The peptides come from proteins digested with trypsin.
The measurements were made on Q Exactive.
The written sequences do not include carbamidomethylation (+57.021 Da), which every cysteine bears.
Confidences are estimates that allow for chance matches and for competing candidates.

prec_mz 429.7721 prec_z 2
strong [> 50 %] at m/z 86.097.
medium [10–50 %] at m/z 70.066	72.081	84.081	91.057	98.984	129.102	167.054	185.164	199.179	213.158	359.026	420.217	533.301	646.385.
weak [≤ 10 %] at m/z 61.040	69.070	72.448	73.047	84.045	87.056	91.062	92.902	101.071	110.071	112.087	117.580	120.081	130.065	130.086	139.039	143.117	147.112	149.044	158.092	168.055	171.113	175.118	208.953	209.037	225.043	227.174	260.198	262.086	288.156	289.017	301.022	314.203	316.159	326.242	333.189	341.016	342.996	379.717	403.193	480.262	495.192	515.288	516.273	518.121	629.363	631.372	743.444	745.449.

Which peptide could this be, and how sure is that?
IVILSGTR
Probability correct: 99%

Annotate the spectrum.
imm V 72.081, imm L/I 86.097, imm R-NH3 112.087, y1-NH3 158.092, y1 175.118, a2 185.164, int. IL-CO 199.179, b2 213.158, int. IL 227.174, int. ILS 314.203, y3-NH3 316.159, b3 326.242, y3 333.189, y4-NH3 403.193, y4 420.217, y5-H2O 515.288, y5-NH3 516.273, y5 533.301, y6-NH3 629.363, y6 646.385, y7 745.449